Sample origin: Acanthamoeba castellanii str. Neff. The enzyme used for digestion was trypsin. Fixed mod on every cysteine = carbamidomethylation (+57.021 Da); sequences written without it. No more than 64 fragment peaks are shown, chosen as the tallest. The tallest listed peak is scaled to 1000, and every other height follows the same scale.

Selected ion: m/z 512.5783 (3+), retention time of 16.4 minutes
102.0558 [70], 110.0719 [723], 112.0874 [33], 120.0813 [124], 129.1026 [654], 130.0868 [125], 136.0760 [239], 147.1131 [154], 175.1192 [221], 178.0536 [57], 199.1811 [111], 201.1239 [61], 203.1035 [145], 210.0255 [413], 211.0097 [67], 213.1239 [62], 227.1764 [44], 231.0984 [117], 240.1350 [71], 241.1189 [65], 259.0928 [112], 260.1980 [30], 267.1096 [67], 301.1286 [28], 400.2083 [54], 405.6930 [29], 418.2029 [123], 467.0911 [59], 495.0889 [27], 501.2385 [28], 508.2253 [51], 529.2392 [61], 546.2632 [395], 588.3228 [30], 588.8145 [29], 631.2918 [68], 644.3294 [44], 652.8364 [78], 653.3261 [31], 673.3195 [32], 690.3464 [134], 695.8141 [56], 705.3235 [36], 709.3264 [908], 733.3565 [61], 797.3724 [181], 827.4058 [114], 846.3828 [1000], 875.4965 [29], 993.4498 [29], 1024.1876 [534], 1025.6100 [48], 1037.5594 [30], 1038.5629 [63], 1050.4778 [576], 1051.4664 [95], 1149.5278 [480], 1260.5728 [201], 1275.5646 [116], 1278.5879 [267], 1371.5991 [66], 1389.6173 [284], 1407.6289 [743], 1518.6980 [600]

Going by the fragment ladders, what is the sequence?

For precursor m/z 512.5783 and charge 3+: neutral mass 1534.713 Da.

y series read C-terminus first; origin at water plus a proton (19.018):
y1 175.1192: +156.1014 = R
y3 418.2029: +243.0837 = a gap that fits D + Q, or E + N, or G + W (order open)
y4 546.2632: +128.0603 = Q
y5 709.3264: +163.0632 = Y
y6 846.3828: +137.0564 = H
y7 993.4498: +147.0670 = F
y8 1050.4778: +57.0280 = G
y10 1278.5879: +228.1101 = a gap that fits D + L/I, or E + V, or M + P (order open)
y11 1407.6289: +129.0410 = E
The last y ion falls 128.09 short of MH+, which corresponds to K

b series, N-terminal end first, starting from the mass of a proton (1.007):
b ion 690.3464: +689.3391 = a gap, left open
b ion 827.4058: +137.0594 = H

These singly charged ions give only part of the sequence: KE[228.1101]GFHYQ[243.0837]R.

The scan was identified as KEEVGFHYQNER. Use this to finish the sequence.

- EV: calculated 228.111, observed 228.1101
- NE: calculated 243.086, observed 243.0837
Calculated mass 1534.716 Da; observed 1534.713 Da.

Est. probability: 99%
Assigned peaks: y1 175.1192, y3 418.2029, y4 546.2632, y5 709.3264, y6 846.3828, y7 993.4498, y8 1050.4778, y10 1278.5879, y11 1407.6289, b6 690.3464, b7 827.4058, y4-NH3 529.2392, y10-H2O 1260.5728, y11-H2O 1389.6173, b2-H2O 240.1350, b2-NH3 241.1189, b6-NH3 673.3195, b7-NH3++ 405.6930, int. EE-CO 231.0984, int. EE 259.0928, int. HY 301.1286, immonium E 102.0558, immonium H 110.0719, immonium R-NH3 112.0874, immonium F 120.0813, immonium Y 136.0760